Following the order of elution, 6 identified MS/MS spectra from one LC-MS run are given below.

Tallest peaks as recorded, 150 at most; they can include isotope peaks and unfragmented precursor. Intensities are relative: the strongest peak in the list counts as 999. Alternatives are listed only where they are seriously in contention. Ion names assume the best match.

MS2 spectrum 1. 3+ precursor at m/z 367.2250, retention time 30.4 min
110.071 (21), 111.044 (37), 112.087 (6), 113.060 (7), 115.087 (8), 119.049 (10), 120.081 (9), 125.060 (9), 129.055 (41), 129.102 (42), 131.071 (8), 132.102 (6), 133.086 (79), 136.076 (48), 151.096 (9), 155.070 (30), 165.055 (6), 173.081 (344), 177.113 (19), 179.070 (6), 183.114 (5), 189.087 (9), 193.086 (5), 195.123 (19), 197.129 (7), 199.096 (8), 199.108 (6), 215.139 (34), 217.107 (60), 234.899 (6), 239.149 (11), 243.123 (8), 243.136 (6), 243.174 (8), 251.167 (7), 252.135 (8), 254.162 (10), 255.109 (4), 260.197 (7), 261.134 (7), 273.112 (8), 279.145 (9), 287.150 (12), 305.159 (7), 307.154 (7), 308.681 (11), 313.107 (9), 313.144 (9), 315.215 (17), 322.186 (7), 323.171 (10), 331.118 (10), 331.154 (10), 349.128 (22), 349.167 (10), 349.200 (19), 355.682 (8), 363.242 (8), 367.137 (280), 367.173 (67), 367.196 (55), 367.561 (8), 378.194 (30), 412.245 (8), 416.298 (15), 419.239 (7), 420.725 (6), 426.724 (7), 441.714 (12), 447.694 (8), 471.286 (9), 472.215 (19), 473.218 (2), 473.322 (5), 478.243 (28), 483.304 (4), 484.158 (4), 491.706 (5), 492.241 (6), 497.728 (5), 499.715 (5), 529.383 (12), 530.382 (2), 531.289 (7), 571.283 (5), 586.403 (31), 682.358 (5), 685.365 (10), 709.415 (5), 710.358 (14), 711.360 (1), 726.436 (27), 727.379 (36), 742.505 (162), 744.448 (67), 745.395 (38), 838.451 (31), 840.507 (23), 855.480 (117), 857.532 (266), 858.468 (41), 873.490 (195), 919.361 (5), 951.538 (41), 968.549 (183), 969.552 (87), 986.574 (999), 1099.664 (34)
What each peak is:
* 112.087 = immonium R-NH3
* 132.102 = y1
* 215.139 = a2
* 243.136 = b2
* 243.174 = y2-NH3
* 260.197 = y2
* 363.242 = y6-NH3++
* 416.298 = y3
* 529.383 = y4
* 530.382 = y4 isotope
* 571.283 = b5
* 586.403 = y5
* 742.505 = y6
* 840.507 = y7-NH3
* 857.532 = y7
* 951.538 = b8-NH3
* 986.574 = y8
* 1099.664 = prec
Shortlist:
- LEDRGIRKI (confidence 0.99)
Modified residues: none
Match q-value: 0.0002
Precursor neutral mass: 1098.653 Da

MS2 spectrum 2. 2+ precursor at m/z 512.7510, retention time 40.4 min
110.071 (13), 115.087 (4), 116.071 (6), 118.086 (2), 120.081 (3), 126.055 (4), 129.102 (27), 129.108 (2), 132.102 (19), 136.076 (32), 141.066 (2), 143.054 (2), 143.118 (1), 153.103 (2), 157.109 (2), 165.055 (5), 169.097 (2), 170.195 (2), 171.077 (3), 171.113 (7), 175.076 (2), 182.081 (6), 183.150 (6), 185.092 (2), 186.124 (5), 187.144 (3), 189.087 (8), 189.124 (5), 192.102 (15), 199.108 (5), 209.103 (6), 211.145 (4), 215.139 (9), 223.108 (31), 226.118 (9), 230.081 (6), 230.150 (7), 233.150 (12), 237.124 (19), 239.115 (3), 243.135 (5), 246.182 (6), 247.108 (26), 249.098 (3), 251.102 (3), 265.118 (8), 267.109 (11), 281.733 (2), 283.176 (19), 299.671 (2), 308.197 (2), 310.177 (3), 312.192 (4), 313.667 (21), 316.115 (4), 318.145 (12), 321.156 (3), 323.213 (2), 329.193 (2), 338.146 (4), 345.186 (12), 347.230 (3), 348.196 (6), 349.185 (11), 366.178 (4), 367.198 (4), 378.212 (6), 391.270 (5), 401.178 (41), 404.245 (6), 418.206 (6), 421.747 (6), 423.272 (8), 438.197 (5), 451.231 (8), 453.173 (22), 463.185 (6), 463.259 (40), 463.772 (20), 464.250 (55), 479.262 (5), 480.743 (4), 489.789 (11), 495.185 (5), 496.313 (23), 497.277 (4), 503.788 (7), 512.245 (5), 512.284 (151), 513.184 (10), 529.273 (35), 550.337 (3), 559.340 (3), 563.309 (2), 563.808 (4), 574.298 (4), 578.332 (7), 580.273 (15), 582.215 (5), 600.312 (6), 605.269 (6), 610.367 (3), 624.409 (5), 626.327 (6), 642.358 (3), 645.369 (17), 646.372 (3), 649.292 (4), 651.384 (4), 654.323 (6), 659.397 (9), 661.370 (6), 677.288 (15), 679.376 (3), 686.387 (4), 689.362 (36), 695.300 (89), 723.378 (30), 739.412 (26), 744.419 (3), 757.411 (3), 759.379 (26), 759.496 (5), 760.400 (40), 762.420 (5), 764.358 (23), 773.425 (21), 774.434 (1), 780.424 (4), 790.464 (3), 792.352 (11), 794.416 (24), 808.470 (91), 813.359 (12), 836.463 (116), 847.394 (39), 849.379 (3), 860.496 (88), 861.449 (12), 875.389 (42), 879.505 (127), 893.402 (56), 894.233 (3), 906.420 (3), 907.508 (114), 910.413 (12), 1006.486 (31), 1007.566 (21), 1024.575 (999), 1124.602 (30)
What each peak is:
* 110.071 = immonium H
* 132.102 = y1
* 215.139 = a2
* 226.118 = b4++
* 233.150 = y2
* 243.135 = b2
* 312.192 = y3-H2O
* 438.197 = b8-H2O++
* 451.231 = b4
* 580.273 = b5
* 677.288 = b6-H2O
* 695.300 = b6
* 764.358 = y7-H2O
* 792.352 = b7
* 875.389 = b8-H2O
* 893.402 = b8
Shortlist:
- IEHAEDPTI (confidence 0.90)
Modified residues: none
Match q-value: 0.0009
Precursor neutral mass: 1023.487 Da
Probably co-isolated: HEVLVTTKV/2 at m/z 513.30, with y1 118.086, y2 246.182, b2 267.109, y3 347.230, b3 366.178, b4 479.262, b5 578.332, b6 679.376, y7 759.496, b7 780.424

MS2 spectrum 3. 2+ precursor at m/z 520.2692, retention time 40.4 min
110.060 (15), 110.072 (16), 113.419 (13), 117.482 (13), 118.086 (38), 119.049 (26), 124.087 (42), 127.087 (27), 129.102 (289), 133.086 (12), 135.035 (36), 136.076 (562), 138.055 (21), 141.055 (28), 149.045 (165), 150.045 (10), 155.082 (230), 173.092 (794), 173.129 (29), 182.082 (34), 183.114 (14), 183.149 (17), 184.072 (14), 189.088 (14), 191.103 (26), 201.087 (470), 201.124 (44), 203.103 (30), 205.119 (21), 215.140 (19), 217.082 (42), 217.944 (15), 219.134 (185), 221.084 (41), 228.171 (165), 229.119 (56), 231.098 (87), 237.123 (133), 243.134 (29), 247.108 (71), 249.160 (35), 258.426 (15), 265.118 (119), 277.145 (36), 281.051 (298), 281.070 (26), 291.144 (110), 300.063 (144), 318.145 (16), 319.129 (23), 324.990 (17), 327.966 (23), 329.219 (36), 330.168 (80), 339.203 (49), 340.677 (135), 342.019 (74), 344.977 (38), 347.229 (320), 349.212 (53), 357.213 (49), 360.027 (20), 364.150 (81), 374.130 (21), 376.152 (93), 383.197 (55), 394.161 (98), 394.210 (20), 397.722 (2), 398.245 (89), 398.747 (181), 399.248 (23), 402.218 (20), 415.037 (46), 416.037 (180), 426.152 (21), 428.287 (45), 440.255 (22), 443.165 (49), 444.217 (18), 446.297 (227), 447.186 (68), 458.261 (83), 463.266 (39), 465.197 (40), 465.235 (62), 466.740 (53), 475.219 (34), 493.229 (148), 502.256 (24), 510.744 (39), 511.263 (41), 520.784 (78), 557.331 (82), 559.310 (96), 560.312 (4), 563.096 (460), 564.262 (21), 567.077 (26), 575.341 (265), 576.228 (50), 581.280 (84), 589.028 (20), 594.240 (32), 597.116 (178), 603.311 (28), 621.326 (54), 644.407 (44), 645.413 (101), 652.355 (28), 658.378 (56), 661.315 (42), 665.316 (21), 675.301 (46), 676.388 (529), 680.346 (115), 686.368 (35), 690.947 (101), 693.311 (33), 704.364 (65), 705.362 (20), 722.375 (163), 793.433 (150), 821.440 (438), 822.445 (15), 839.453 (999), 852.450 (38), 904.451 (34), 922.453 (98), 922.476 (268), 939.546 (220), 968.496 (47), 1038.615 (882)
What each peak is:
* 118.086 = y1
* 136.076 = immonium Y
* 173.092 = a2
* 201.087 = b2
* 201.124 = y2-H2O
* 203.103 = int TE-CO
* 215.140 = y4-NH3++
* 219.134 = y2
* 228.171 = int VK
* 229.119 = int EV
* 231.098 = int TE
* 237.123 = int YT-CO
* 247.108 = int YT-H2O
* 265.118 = int YT
* 329.219 = y3-H2O
* 330.168 = int TEV
* 339.203 = int EVK-H2O
* 347.229 = y3
* 357.213 = int EVK
* 364.150 = b3
* 376.152 = int EYT-H2O
* 394.161 = int EYT
* 428.287 = y4-H2O
* 446.297 = y4
* 447.186 = b4-H2O
* 458.261 = int TEVK
* 465.197 = b4
* 493.229 = int YTEV
* 511.263 = prec-H2O++
* 557.331 = y5-H2O
* 575.341 = y5
* 576.228 = b5-H2O
* 594.240 = b5
* 658.378 = y6-H2O
* 665.316 = a6
* 675.301 = b6-H2O
* 676.388 = y6
* 693.311 = b6
* 821.440 = y7-H2O
* 822.445 = y7-H2O isotope
* 839.453 = y7
* 904.451 = b8-H2O
* 922.453 = b8
* 968.496 = y8
Shortlist:
- AEYTEVKTV (confidence 0.99)
Modified residues: none
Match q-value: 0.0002
Precursor neutral mass: 1038.524 Da

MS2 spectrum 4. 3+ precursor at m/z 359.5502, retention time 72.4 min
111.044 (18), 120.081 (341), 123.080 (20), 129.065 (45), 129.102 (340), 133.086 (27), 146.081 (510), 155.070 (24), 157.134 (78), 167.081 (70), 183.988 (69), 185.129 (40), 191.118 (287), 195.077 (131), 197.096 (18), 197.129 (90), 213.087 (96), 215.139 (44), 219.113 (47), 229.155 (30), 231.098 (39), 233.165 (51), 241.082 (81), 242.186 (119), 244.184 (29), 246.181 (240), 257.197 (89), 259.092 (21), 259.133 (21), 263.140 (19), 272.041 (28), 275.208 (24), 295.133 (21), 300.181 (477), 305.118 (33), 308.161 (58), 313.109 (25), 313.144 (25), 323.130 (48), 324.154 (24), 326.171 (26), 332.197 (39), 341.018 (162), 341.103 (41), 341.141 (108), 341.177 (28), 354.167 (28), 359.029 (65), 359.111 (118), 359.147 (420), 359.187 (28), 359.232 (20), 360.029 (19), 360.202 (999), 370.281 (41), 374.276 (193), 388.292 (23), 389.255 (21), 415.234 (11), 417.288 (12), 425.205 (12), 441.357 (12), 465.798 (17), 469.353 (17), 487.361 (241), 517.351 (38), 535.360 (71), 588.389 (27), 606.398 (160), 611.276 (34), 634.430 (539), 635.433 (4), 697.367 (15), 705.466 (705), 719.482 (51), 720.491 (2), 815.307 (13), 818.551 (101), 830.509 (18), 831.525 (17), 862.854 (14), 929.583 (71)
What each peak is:
* 120.081 = immonium F
* 229.155 = y2-NH3
* 231.098 = a2
* 241.082 = b2-H2O
* 244.184 = y4++
* 246.181 = y2
* 259.092 = b2
* 332.197 = int IAF
* 354.167 = b3-H2O
* 370.281 = int LKK
* 374.276 = y3
* 389.255 = int FLK
* 425.205 = b4-H2O
* 469.353 = y4-H2O
* 487.361 = y4
* 517.351 = int FLKK
* 634.430 = y5
* 635.433 = y5 isotope
* 705.466 = y6
* 818.551 = y7
* 929.583 = y8-H2O
Shortlist:
- EEIAFLKKV (confidence 0.99)
Modified residues: none
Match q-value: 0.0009
Precursor neutral mass: 1075.629 Da

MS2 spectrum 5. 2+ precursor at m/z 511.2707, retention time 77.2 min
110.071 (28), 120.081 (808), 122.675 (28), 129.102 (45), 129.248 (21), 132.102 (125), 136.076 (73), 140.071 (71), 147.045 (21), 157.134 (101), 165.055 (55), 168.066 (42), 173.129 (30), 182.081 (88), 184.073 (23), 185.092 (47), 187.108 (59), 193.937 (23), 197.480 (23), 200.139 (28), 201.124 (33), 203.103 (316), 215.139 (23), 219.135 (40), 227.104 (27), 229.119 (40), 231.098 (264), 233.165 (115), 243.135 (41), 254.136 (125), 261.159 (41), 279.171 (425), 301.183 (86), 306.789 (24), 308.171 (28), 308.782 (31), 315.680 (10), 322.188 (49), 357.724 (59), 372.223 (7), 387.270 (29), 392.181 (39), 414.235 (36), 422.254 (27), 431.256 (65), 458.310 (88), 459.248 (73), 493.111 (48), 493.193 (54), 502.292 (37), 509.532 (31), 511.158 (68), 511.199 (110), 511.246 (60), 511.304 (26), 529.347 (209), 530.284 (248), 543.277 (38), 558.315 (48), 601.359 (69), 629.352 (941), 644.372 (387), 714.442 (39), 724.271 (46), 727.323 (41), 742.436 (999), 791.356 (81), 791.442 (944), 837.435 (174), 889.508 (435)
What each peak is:
* 120.081 = immonium F
* 203.103 = a2
* 231.098 = b2
* 387.270 = y3
* 458.310 = y4
* 493.193 = b4
* 529.347 = y5
* 644.372 = y6
* 791.442 = y7
Shortlist:
- TEFDAARLV (confidence 0.99)
Modified residues: none
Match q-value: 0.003
Precursor neutral mass: 1020.527 Da

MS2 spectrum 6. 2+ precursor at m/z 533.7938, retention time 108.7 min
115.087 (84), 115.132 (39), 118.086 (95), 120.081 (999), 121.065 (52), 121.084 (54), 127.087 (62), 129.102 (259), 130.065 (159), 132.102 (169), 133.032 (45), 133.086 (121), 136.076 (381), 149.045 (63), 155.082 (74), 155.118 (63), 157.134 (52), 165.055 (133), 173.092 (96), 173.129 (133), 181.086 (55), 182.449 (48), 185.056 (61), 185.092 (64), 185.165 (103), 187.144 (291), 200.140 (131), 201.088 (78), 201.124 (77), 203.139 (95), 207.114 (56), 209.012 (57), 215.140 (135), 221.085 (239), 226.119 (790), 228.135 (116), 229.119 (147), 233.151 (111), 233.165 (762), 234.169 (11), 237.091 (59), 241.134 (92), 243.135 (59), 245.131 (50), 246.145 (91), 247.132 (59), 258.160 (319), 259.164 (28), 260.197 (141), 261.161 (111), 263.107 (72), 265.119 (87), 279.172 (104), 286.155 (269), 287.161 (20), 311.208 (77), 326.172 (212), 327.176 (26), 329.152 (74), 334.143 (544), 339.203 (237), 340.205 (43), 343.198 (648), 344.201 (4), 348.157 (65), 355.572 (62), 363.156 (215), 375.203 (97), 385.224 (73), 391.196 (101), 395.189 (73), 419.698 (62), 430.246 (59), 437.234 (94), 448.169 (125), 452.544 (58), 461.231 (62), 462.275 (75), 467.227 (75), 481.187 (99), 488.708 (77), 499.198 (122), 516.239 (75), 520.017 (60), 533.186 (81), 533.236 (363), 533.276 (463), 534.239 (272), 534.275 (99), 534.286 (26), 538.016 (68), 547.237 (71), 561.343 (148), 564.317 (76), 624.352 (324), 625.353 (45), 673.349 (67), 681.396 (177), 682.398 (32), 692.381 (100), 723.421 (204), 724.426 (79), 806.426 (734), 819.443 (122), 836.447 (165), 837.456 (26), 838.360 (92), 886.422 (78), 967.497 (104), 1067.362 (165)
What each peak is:
* 120.081 = immonium F
* 121.084 = immonium F isotope
* 132.102 = y1
* 233.165 = a2
* 234.169 = a2 isotope
* 260.197 = y2
* 261.161 = b2
* 375.203 = b3
* 430.246 = int VCVK
* 448.169 = int NMVC
* 462.275 = y4
* 561.343 = y5
* 692.381 = y6
* 806.426 = y7
Shortlist:
- FLNMVCVKL (confidence 0.99)
Modified residues: none
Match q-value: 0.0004
Precursor neutral mass: 1065.573 Da

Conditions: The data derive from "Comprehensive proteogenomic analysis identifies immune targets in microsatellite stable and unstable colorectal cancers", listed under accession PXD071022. The sample derives from Homo sapiens. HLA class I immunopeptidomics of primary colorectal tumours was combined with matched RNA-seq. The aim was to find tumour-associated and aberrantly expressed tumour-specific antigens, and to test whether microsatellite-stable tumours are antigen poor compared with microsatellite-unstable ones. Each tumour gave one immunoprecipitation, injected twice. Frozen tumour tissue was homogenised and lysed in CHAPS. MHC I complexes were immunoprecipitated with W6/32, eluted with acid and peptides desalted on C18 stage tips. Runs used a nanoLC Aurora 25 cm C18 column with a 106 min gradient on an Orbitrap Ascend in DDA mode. Recorded for this sample: material: primary tumor tissue (large intestine); clinical group: mucinous adenocarcinoma; extract: HLA class I peptides (W6/32 immunoprecipitation). Data were acquired on peptides that had not been treated with a protease. Mass spectrometer: Orbitrap Ascend.